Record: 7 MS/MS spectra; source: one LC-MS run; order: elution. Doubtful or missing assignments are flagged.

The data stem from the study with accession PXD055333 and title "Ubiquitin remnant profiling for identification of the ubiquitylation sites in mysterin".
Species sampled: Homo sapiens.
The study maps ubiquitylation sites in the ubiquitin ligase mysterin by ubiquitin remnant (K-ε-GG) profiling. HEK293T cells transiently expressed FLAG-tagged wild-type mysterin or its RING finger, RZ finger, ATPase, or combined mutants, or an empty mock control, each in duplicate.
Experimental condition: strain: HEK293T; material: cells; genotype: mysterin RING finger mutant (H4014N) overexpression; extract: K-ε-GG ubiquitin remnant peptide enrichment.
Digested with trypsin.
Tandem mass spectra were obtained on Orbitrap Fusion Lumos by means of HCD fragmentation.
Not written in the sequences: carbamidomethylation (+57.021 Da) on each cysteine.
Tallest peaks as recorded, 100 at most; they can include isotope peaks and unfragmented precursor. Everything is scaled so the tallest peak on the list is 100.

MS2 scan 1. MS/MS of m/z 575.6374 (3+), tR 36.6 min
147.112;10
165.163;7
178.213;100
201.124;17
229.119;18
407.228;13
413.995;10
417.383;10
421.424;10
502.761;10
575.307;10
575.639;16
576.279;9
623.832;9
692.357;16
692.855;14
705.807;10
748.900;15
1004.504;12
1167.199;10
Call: VELHKNPEK(gg)EPYK, tentative; VELHK(gg)NPEKEPYK, tentative
Same sequence; the site is what is uncertain.
Precursor neutral mass: 1723.890 Da
Marked peaks under the best match:
y1	147.112
a2	201.124
b2	229.119
y3	407.228
y7^2	502.761
precursor^3	575.639
y9^2	623.832
y10^2	692.357
y10^2 isotope	692.855
y11^2	748.900
y7	1004.504

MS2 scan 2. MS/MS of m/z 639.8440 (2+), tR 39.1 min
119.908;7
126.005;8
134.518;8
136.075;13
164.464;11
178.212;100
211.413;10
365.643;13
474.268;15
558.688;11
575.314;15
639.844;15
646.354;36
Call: IGYGK(gg)ATPTTR, good
Mods: a diglycine remnant of ubiquitin on K5 | Precursor mass error: +0.5 ppm | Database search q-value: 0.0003 | Precursor neutral mass: 1277.673 Da | Order taken from the database: I1-K5, P8-R11
Marked peaks:
imm. Y	136.075
y4	474.268
y5	575.314
precursor^2	639.844
y6	646.354

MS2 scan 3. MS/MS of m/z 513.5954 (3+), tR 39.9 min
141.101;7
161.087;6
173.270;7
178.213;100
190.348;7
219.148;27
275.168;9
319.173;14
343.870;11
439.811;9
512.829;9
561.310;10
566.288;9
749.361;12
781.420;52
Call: VTHVEPWEK(gg)GSR, good
Mods: a diglycine remnant of ubiquitin on K9 | Precursor mass error: +0.4 ppm | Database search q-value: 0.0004 | Precursor neutral mass: 1537.764 Da | Order taken from the database: V1-E5, P6-E8, G10-R12
Marked peaks:
y3	319.173
y4	561.310
b5	566.288

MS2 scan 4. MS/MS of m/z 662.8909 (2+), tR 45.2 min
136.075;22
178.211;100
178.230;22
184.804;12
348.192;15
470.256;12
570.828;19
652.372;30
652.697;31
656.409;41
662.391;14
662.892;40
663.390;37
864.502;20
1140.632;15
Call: LAYIAHPK(gg)LGK, fair; LAYIAHPKLGK(gg), speculative
Same sequence; the site is what is uncertain.
Precursor neutral mass: 1323.767 Da
Marked peaks under the best match:
imm. Y	136.075
b3	348.192
y9^2	570.828
y5	656.409
precursor^2	662.892
precursor^2 isotope	663.390
y7	864.502

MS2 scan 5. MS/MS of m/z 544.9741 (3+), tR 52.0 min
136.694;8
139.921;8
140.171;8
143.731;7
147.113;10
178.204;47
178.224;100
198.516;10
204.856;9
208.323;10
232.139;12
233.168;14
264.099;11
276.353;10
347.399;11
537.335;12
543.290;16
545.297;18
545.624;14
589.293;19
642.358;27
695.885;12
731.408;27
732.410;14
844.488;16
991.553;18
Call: KSGVGNVFIK(gg)NLDK, good
Mods: a diglycine remnant of ubiquitin on K10 | Precursor mass error: +0.6 ppm | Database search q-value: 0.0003 | Precursor neutral mass: 1631.900 Da | Order taken from the database: K1-N6, K10-D13
Marked peaks:
y1	147.113
b6	543.290
b7	642.358
y5	731.408
y5 isotope	732.410
y6	844.488
y7	991.553

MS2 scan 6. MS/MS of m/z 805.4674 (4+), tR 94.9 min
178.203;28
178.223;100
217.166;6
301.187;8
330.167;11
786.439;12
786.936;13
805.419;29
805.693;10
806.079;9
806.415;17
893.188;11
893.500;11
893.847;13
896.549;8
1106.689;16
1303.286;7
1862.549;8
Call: SELLVPGSQLILGPHESK(gg)IPILLIQQPGK, tentative
Precursor neutral mass: 3217.840 Da
Marked peaks:
y3	301.187
b3	330.167
internal PHESK(gg)I	806.415
y24^3	893.188
y8	896.549
y10	1106.689

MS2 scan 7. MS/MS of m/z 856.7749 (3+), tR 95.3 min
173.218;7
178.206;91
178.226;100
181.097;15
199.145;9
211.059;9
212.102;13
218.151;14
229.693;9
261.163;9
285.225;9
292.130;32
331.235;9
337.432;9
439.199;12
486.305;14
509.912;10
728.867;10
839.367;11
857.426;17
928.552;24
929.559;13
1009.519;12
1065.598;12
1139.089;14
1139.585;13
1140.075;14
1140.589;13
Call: YQFLEEAFQNQK(gg)GAIENLLAK, good
Mods: a diglycine remnant of ubiquitin on K12 | Precursor mass error: +0.3 ppm | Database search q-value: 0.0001 | Precursor neutral mass: 2567.303 Da | Order taken from the database: Y1-Q2, L4-K12, G13-L18, A20-K21
Marked peaks:
y2	218.151
b2	292.130
y3	331.235
b3	439.199
y9	928.552
y9 isotope	929.559
y19^2	1139.089
y19^2 isotope	1139.585